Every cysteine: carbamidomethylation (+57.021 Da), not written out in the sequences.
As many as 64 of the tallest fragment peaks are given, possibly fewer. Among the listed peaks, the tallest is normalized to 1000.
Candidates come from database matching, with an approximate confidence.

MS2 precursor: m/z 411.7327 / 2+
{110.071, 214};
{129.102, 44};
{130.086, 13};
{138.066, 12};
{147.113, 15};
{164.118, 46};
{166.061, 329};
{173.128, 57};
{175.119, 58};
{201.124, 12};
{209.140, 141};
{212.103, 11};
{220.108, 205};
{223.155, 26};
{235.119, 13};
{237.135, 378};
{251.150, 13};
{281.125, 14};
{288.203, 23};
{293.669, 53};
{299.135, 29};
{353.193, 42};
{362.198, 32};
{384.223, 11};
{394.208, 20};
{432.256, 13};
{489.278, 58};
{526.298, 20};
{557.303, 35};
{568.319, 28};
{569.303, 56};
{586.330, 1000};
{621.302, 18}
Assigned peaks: H immonium 110.071, internal SI-CO 173.128, y1+ 175.119, internal SI 201.124, a2+ 209.140, internal PGG 212.103, internal HP 235.119, b2+ 237.135, y2+ 288.203, y6++ 293.669, internal PGGS 299.135, y7-H2O++ 353.193, y7++ 362.198, y4+ 432.256, y5+ 489.278, y6-H2O+ 568.319, y6-NH3+ 569.303, y6+ 586.330
Candidates: {"VHPGGSIR": "secure"}
PTMs: none | Elemental formula: C35H59N13O10 | Calculated mass: 821.4508 Da | Precursor mass error: +0.1 ppm | Matched intensity: 73% | Backbone bonds with an ion: 6 of 7 | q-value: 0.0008 | Protein match: Bifunctional purine biosynthesis protein PurH (purH, A0A857DFQ9) | Position in protein: 482-489 | Order taken from the database: G5-S6

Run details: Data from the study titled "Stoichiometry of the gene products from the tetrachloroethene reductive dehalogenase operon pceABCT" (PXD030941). Organism(s): Dehalobacter restrictus. The sample was digested using trypsin. Spectra were recorded on Orbitrap Exploris 480 using HCD fragmentation.